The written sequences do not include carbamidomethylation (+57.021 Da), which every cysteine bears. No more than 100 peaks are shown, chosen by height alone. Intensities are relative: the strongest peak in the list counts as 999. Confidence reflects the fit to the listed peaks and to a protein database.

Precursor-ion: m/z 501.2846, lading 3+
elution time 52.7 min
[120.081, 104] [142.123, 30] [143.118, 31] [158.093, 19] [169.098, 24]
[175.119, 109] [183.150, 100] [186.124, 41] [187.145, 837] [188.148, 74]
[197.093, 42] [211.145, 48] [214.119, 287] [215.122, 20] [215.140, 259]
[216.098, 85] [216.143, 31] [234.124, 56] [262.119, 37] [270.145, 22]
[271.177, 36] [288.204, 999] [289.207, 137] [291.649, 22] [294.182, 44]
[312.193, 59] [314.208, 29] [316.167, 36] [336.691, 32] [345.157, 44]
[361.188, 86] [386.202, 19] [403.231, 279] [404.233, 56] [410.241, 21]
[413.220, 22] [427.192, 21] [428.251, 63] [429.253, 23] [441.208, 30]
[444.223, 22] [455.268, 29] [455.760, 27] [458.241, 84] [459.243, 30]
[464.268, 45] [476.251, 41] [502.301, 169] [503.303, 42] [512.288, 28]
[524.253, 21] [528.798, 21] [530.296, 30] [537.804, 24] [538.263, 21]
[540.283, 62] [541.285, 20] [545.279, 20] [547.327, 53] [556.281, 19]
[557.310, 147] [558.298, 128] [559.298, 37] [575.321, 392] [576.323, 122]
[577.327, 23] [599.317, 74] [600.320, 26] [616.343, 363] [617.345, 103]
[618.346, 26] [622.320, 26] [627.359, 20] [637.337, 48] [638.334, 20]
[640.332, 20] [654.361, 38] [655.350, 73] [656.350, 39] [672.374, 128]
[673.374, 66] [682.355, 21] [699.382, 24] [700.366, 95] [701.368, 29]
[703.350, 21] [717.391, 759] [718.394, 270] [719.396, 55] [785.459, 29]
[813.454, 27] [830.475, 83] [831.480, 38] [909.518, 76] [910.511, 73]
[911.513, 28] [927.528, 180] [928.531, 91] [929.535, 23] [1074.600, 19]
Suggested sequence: TIVNFPITNVDLR, 0.99
Error: +1.3 ppm; Intensity explained: 88%; Backbone bonds with an ion: 10 of 12; Neutral mass: 1500.832 Da; Order not shown by the fragments: T1-I2, N9-V10
Peak identities: F immonium = 120.08 | y1-NH3 = 158.09 | y1 = 175.12 | internal-PI-CO = 183.15 | internal-VN-CO = 186.12 | a2 = 187.15 | a2 M+1 = 188.15 | internal-PI = 211.15 | internal-VN = 214.12 | internal-VN M+1 = 215.12 | b2 = 215.14 | internal-TN = 216.10 | b2 M+1 = 216.14 | internal-NF-CO = 234.12 | internal-NF = 262.12 | y2-NH3 = 271.18 | y2 = 288.20 | y2 M+1 = 289.21 | internal-PIT-H2O = 294.18 | internal-PIT = 312.19 | b3 = 314.21 | internal-VNF = 361.19 | y3-NH3 = 386.20 | y3 = 403.23 | y3 M+1 = 404.23 | b4-H2O = 410.24 | b4 = 428.25 | b4 M+1 = 429.25 | internal-VNFP = 458.24 | internal-VNFP M+1 = 459.24 | y8^2+ = 464.27 | y9-H2O^2+ = 528.80 | y9^2+ = 537.80 | a5 = 547.33 | b5-H2O = 557.31 | b5-NH3 = 558.30 | b5-NH3 M+1 = 559.30 | b5 = 575.32 | b5 M+1 = 576.32 | b5 M+2 = 577.33 | y5-NH3 = 599.32 | y5-NH3 M+1 = 600.32 | y5 = 616.34 | y5 M+1 = 617.35 | y5 M+2 = 618.35 | internal-PITNVD = 640.33 | b6-H2O = 654.36 | b6-NH3 = 655.35 | b6-NH3 M+1 = 656.35 | b6 = 672.37 | b6 M+1 = 673.37 | y6-H2O = 699.38 | y6-NH3 = 700.37 | y6-NH3 M+1 = 701.37 | y6 = 717.39 | y6 M+1 = 718.39 | y6 M+2 = 719.40 | b7 = 785.46 | y7-NH3 = 813.45 | y7 = 830.48 | y7 M+1 = 831.48 | y8-H2O = 909.52 | y8-NH3 = 910.51 | y8-NH3 M+1 = 911.51 | y8 = 927.53 | y8 M+1 = 928.53 | y8 M+2 = 929.54 | y9 = 1074.60

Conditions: The analysed material came from Homo sapiens. The technique used to fragment the peptides was HCD.